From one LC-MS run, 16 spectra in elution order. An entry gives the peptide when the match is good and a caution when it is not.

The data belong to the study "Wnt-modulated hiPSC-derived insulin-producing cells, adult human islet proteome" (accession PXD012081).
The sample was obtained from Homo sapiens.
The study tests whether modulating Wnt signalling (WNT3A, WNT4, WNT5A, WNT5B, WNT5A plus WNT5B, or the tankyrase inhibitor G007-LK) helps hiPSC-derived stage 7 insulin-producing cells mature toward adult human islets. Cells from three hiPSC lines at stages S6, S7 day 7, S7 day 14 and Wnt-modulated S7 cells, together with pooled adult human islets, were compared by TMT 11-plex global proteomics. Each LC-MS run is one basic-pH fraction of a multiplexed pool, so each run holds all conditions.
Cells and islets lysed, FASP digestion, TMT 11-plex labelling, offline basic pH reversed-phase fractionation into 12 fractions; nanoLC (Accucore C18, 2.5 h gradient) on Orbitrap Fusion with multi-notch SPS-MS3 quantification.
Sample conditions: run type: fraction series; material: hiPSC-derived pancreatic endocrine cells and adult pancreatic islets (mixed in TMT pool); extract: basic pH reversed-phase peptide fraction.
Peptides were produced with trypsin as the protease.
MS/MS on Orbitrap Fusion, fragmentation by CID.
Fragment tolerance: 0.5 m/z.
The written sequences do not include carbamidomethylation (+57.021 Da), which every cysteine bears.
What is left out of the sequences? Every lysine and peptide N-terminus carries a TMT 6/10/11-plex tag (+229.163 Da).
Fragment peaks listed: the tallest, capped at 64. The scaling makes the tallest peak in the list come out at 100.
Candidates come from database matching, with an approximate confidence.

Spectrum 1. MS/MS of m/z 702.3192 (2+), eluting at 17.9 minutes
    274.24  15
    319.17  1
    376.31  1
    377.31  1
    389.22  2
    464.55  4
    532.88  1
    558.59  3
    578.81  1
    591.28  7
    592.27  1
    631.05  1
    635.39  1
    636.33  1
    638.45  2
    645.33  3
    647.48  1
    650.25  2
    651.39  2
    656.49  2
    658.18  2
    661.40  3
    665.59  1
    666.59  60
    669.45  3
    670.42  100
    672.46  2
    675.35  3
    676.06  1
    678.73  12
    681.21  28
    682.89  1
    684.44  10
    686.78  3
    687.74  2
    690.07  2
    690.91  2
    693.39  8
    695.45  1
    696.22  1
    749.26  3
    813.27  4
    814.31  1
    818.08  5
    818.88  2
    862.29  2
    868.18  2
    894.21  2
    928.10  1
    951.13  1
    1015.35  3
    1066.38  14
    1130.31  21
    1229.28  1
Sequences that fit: {"SFSM[+15.9949]DSDDVR": "90%"}
Annotation: {"y2+": 274.24, "y3+": 389.22, "y5+": 591.28, "y5+ 13C": 592.27, "a4+": 670.42, "b4-NH3+": 681.21, "prec-H2O++": 693.39, "b5+": 813.27, "b5+ 13C": 814.31, "b7+": 1015.35, "b8+": 1130.31}

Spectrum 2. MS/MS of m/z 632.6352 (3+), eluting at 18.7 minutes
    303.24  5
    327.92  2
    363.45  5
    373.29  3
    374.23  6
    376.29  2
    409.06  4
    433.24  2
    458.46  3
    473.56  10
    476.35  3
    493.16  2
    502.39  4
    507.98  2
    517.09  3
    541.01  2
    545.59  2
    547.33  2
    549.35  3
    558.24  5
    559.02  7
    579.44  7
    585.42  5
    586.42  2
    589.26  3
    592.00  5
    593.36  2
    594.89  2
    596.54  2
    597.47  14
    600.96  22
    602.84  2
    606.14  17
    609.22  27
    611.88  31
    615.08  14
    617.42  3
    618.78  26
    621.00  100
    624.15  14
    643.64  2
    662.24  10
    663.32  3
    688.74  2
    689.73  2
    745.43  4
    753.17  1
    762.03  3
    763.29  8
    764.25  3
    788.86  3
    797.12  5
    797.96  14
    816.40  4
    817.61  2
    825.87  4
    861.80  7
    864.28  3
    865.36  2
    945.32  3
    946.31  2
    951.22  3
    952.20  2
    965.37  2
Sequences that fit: {"NLQCAESTTCQAGAR": "90%"}
Annotation: {"y3+": 303.24, "y4+": 374.23, "b6++": 473.56, "y9++": 476.35, "y5+": 502.39, "y10++": 541.01, "b3+": 585.42, "b3+ 13C": 586.42, "b9-H2O++ or b9-NH3++": 609.22, "y6+": 662.24, "y6+ 13C": 663.32, "b4+": 745.43, "y7+": 763.29, "y7+ 13C": 764.25, "b5+": 816.40, "y8+": 864.28, "y8+ 13C": 865.36}

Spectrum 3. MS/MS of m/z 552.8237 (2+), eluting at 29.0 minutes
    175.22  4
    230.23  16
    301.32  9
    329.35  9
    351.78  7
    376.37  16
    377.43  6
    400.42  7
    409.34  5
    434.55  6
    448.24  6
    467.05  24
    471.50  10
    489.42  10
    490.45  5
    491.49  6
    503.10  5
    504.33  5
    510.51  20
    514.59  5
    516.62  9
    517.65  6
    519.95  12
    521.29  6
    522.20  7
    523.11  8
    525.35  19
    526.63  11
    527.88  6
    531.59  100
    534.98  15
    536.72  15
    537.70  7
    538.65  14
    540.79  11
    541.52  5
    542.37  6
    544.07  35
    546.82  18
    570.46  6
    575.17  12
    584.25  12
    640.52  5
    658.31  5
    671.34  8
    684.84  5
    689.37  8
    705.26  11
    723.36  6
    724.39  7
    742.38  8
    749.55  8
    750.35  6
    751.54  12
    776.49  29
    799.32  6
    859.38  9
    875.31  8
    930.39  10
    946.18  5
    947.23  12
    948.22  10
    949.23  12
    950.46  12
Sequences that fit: {"VAAMSVAAR": "99%"}
Annotation: {"y1+": 175.22, "a1+": 301.32, "b1+": 329.35, "b2+": 400.42, "b3+": 471.50, "prec-H2O++": 544.07, "b4-H2O+": 584.25, "b5-H2O+": 671.34, "b5+": 689.37, "y7+": 705.26, "y8+": 776.49, "b7+": 859.38, "b8+": 930.39}

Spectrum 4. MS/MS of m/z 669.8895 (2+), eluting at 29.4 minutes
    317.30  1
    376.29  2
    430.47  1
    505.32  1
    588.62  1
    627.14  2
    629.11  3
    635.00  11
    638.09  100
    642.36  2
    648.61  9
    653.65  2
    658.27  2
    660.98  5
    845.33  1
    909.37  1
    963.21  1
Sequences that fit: {"SIGTM[+15.9949]VEK": "90%"}
Annotation: {"y1+": 376.29, "y2+": 505.32, "prec-H2O++": 660.98}

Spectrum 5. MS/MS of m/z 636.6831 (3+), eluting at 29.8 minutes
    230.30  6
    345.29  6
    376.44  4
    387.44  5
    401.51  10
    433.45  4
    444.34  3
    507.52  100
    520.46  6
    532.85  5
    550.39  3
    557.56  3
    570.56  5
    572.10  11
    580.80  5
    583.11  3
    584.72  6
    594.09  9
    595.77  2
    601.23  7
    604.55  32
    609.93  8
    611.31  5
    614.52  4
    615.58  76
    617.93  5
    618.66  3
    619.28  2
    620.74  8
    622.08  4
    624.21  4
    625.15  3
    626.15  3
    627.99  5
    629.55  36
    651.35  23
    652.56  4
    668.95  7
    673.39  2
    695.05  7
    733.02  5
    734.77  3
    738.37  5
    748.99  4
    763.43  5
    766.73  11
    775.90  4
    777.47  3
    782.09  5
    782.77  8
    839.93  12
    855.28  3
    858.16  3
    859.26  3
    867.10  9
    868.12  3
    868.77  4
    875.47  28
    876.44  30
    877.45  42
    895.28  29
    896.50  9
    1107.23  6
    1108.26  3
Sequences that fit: {"DVKPDEDMSGK": "99%"}
Annotation: {"b1+": 345.29, "y1+": 376.44, "b3++": 401.51, "y2+": 433.45, "b2+": 444.34, "b5++": 507.52, "y3+": 520.46, "b6++": 572.10, "b7++": 629.55, "y4+": 651.35, "b8++": 695.05, "y9++": 733.02, "y5+ or b10++": 766.73, "y6+": 895.28}

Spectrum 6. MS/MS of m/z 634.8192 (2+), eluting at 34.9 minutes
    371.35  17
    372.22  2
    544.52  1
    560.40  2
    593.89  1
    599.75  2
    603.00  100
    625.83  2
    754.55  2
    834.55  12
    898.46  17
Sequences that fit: {"M[+15.9949]CFVDPVR": "60%"}
Annotation: {"y3+": 371.35, "y3+ 13C": 372.22, "b5+": 898.46}

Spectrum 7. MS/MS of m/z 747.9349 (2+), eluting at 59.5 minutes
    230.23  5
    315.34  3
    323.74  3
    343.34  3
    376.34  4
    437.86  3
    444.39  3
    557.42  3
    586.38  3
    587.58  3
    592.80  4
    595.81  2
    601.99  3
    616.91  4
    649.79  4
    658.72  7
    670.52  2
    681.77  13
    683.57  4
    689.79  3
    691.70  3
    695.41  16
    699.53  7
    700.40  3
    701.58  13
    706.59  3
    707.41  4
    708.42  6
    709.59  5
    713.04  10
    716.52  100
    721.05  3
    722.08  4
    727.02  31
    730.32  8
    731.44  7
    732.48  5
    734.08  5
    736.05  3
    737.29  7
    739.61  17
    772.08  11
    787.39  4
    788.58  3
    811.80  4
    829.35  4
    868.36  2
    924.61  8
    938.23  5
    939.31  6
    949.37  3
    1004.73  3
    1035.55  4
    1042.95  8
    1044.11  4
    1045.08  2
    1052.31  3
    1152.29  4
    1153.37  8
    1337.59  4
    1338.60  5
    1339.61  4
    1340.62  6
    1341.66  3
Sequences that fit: {"ITITESNMK": "90%"}
Annotation: {"a1+": 315.34, "b1+": 343.34, "y1+": 376.34, "b2+": 444.39, "b3+": 557.42, "y4+": 708.42, "b5+": 787.39}

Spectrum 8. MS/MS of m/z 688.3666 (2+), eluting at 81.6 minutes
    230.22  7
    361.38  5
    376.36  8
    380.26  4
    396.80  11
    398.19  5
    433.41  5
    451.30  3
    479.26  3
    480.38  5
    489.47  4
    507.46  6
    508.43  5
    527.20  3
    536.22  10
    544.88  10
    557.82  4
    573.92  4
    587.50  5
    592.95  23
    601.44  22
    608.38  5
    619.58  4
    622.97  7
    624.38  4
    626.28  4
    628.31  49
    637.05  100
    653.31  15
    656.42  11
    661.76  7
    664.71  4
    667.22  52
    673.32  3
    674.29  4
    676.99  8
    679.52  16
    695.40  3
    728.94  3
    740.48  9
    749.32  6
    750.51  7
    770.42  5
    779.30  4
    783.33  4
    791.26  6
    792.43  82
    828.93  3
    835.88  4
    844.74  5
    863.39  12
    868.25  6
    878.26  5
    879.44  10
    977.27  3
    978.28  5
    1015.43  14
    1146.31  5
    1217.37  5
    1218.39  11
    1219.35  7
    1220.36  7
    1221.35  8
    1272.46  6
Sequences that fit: {"MFQFCGK": "90%"}
Annotation: {"b1+": 361.38, "y1+": 376.36, "y2+": 433.41, "a2+": 480.38, "a3+": 608.38, "prec-H2O++": 679.52, "y4+": 740.48, "b4+": 783.33, "y6+": 1015.43}

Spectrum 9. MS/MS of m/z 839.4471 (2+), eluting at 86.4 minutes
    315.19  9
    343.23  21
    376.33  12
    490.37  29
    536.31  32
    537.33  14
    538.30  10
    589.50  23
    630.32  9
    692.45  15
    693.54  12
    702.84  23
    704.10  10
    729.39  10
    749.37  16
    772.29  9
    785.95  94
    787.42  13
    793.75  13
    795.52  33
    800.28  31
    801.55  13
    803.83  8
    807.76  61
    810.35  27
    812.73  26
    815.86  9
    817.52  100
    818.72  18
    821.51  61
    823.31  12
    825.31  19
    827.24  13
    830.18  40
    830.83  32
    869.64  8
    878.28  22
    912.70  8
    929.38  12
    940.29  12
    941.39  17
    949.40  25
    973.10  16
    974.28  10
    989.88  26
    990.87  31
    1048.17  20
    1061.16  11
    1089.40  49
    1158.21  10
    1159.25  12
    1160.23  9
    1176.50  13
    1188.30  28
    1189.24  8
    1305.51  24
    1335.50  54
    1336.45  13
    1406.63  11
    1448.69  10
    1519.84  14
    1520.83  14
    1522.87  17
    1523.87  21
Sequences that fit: {"LFVCEAVQETPR": "99%"}
Annotation: {"a1+": 315.19, "b1+": 343.23, "b2+": 490.37, "y9-H2O++": 536.31, "b3+": 589.50, "y5+": 630.32, "y6+": 729.39, "b4+": 749.37, "y7+": 800.28, "prec-H2O++": 830.18, "b5+": 878.28, "y8+": 929.38, "b6+": 949.40, "y9+": 1089.40, "b8+": 1176.50, "y10+": 1188.30, "y10+ 13C": 1189.24, "b9+": 1305.51, "y11+": 1335.50, "y11+ 13C": 1336.45, "b10+": 1406.63}

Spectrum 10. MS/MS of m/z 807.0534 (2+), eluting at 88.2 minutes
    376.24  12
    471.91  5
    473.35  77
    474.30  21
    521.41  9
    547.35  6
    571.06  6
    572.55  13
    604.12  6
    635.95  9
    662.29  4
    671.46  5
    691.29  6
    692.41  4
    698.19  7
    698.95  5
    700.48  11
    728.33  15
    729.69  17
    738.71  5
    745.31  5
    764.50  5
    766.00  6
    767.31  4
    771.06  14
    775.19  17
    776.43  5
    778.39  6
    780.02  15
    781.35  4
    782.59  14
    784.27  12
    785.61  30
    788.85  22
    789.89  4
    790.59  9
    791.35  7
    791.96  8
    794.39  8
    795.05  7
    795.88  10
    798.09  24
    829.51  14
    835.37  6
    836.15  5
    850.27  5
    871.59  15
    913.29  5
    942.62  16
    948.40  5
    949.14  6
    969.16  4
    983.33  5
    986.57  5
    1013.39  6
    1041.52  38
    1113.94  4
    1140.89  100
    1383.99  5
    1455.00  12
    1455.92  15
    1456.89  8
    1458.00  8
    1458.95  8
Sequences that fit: {"LKELVVPK": "99%"}
Annotation: {"y1+": 376.24, "y2+": 473.35, "y2+ 13C": 474.30, "b5++": 521.41, "y3+": 572.55, "y7++": 635.95, "y4+": 671.46, "b2+": 700.48, "prec-H2O++": 798.09, "b3+": 829.51, "b4+": 942.62, "b5+": 1041.52, "b6+": 1140.89}

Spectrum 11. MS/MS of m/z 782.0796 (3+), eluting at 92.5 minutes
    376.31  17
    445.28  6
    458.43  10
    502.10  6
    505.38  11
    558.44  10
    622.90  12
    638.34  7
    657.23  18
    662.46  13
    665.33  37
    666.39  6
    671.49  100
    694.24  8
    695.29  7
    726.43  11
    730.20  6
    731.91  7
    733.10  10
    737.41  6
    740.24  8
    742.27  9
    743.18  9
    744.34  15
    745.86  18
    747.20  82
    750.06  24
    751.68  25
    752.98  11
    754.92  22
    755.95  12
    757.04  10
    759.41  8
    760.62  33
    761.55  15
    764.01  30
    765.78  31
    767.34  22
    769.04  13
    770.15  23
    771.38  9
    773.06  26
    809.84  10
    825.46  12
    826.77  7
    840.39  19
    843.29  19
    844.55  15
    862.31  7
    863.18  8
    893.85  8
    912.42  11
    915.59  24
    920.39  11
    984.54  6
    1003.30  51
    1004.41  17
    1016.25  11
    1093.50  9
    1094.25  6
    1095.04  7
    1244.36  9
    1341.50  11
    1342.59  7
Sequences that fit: {"SQIVSVCPPMTHLCEK": "99%"}
Annotation: {"y1+": 376.31, "b2+": 445.28, "y5++": 458.43, "y2+": 505.38, "b3+": 558.44, "y8++": 622.90, "b4+": 657.23, "y3+": 665.33, "y3+ 13C": 666.39, "y9++": 671.49, "b5-H2O+": 726.43, "b5+": 744.34, "y10++": 751.68, "b6-H2O+": 825.46, "b13++": 840.39, "b6+": 843.29, "y12++": 844.55, "y13++": 893.85, "y5+": 915.59, "b14++": 920.39, "b7+": 1003.30, "b7+ 13C": 1004.41, "y6+": 1016.25, "y8+": 1244.36, "y9+": 1341.50, "y9+ 13C": 1342.59}

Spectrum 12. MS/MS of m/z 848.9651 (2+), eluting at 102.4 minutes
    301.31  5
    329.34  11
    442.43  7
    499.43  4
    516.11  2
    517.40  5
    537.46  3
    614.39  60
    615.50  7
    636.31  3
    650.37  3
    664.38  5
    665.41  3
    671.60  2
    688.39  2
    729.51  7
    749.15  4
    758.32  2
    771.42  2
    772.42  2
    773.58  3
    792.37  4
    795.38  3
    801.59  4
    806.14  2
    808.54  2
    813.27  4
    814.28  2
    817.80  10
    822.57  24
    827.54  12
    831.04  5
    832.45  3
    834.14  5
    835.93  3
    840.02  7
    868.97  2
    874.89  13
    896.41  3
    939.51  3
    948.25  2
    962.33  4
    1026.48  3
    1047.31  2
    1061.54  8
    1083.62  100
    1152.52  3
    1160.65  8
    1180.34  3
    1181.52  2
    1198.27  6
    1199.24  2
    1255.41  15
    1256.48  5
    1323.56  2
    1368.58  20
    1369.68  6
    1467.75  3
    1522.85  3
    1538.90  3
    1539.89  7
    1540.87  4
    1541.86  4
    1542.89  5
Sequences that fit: {"TVEELFVNCK": "45%"}
Annotation: {"y3+": 650.37, "b4+": 688.39, "b5+": 801.59, "prec-H2O++": 840.02, "y5+": 896.41}

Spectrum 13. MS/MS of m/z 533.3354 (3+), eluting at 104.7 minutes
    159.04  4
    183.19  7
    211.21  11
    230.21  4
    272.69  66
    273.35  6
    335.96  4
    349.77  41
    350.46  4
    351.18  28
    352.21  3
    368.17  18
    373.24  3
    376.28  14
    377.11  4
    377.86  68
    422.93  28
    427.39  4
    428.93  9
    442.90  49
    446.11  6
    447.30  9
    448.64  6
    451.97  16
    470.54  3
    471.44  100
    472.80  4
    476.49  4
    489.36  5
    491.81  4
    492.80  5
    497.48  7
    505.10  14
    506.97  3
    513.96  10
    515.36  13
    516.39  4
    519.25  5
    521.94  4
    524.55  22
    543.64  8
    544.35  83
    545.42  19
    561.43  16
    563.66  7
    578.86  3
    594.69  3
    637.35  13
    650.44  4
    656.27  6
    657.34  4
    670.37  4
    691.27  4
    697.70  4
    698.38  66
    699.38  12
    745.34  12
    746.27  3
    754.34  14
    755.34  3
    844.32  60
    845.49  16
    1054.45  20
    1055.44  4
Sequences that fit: {"ALTTEVPIPAK": "99%"}
Annotation: {"y3++": 272.69, "b5++": 373.24, "y1+": 376.28, "y1+ 13C": 377.11, "y5++": 377.86, "b6++": 422.93, "y6++": 427.39, "y2+": 447.30, "b7++": 471.44, "y7++": 491.81, "b3+": 515.36, "b3+ 13C": 516.39, "y3+": 544.35, "y3+ 13C": 545.42, "b5+": 745.34, "b5+ 13C": 746.27, "y5+": 754.34, "y5+ 13C": 755.34, "b6+": 844.32, "b6+ 13C": 845.49, "b8+": 1054.45, "b8+ 13C": 1055.44}

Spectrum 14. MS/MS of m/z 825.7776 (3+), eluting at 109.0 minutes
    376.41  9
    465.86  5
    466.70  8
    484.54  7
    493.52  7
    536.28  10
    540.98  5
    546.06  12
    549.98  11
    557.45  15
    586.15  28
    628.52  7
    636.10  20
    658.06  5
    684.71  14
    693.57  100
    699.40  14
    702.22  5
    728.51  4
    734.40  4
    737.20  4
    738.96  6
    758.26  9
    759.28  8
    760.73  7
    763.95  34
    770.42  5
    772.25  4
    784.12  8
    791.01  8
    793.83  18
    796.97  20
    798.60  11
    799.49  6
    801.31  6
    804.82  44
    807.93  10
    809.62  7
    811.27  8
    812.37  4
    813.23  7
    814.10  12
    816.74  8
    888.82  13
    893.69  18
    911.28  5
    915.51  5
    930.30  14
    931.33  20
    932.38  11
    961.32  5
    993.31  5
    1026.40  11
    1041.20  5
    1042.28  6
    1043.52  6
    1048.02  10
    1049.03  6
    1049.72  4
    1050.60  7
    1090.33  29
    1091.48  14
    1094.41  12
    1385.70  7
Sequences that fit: {"RAEALQSIATDPGLYQM[+15.9949]LPR": "50%"}
Annotation: {"b7++": 493.52, "y9++": 546.06, "b8++": 549.98, "b3+": 586.15, "b10++": 636.10, "b11++": 693.57, "y9+": 1090.33, "y9+ 13C": 1091.48, "b11+": 1385.70}

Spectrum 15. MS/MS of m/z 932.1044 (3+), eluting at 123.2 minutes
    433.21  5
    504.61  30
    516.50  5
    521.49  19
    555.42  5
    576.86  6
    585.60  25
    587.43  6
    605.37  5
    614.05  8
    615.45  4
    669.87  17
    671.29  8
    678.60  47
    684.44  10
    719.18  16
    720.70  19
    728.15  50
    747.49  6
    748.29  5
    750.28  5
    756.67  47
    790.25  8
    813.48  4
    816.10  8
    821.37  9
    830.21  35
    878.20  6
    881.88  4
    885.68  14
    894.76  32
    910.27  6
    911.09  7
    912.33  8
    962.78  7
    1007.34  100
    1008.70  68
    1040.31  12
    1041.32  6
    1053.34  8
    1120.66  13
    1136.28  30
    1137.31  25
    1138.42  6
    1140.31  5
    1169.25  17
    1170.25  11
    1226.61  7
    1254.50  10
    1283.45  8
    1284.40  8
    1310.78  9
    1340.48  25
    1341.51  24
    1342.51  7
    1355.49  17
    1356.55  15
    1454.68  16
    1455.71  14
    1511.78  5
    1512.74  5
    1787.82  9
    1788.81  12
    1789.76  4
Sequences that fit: {"YQYGGNQEGEVGFEPCYAEVLR": "99%"}
Annotation: {"y5+": 587.43, "y11++": 671.29, "b3+": 684.44, "b11-H2O++ or b11-NH3++": 719.18, "y12++": 720.70, "b11++": 728.15, "y6+": 750.28, "b12++": 756.67, "y14++": 813.48, "b13++": 830.21, "b14++": 894.76, "y7+": 910.27, "b6+": 912.33, "y8+": 1007.34, "b7+": 1040.31, "b7+ 13C": 1041.32, "y9+": 1136.28, "b8+": 1169.25, "b8+ 13C": 1170.25, "b9+": 1226.61, "b20++": 1254.50, "y10+": 1283.45, "y10+ 13C": 1284.40, "b21++": 1310.78, "y11+": 1340.48, "y11+ 13C": 1341.51, "b10+": 1355.49, "b10+ 13C": 1356.55, "b11+": 1454.68, "b11+ 13C": 1455.71, "b12+": 1511.78, "b14+": 1787.82, "b14+ 13C": 1788.81}

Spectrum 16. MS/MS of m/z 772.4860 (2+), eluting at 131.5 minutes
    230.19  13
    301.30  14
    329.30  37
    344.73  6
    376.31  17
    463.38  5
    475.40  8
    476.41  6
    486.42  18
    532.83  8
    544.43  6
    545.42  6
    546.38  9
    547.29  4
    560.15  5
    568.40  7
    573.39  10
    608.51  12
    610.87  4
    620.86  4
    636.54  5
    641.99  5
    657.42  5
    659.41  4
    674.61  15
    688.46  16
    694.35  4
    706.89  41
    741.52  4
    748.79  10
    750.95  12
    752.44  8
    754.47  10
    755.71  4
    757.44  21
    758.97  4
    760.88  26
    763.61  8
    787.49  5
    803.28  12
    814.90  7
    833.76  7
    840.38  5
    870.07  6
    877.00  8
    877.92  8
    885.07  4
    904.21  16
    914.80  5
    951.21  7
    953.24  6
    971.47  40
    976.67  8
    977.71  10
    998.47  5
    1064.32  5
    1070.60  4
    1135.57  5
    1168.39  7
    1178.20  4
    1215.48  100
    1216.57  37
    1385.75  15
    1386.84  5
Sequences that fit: {"VPFPSIQAVK": "99%"}
Annotation: {"a1+": 301.30, "b1+": 329.30, "y1+": 376.31, "y2+": 475.40, "y7++": 486.42, "y3+": 546.38, "y3+ 13C": 547.29, "b3+": 573.39, "y9++": 608.51, "y4-NH3+": 657.42, "y4+": 674.61, "b5+": 757.44, "prec-H2O++": 763.61, "y5+": 787.49, "y7+": 971.47, "b7+": 998.47}